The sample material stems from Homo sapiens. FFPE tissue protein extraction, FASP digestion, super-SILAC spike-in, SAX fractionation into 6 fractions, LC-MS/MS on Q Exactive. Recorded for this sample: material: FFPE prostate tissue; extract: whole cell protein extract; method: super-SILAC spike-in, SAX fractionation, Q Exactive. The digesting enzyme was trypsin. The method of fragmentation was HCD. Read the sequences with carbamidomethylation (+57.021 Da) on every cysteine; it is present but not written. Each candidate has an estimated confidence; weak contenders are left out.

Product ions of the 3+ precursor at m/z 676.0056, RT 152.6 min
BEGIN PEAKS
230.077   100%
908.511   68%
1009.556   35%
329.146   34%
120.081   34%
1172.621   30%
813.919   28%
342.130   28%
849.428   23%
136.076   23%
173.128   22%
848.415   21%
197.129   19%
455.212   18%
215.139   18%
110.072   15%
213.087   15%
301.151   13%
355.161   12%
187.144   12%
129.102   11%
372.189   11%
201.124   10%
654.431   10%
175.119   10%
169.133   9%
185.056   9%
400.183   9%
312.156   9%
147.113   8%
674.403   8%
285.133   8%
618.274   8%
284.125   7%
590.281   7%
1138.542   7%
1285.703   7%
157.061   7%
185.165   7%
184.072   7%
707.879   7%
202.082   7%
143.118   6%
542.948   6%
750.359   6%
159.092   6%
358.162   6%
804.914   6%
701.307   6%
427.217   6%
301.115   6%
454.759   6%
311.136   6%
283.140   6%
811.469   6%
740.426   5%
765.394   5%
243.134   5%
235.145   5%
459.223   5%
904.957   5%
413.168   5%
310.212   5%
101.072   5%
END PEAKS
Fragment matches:
175.119 y1
674.403 y5
908.511 y7
454.759 y7 2+
1009.556 y8
1172.621 y9
1285.703 y10
707.879 y11 2+
765.394 y12 2+
813.919 y13 2+
230.077 b2
329.146 b3
400.183 b4
804.914 y13-H2O 2+
311.136 b3-H2O
202.082 a2
301.151 a3
372.189 a4
213.087 int. PD
215.139 int. EL-CO
243.134 int. EL
284.125 int. APD
342.130 int. PDE
358.162 int. DEL
413.168 int. APDE
455.212 int. PDEL
618.274 int. PDELY
110.072 immonium H
136.076 immonium Y
159.092 immonium W
Match: NN[Deamidated]VAPDELYTPHSWLLR - uncertain; else N[Deamidated]NVAPDELYTPHSWLLR - uncertain
These differ only in where the modification sits.
Taxon: Homo sapiens
Observed mass: 2024.995 Da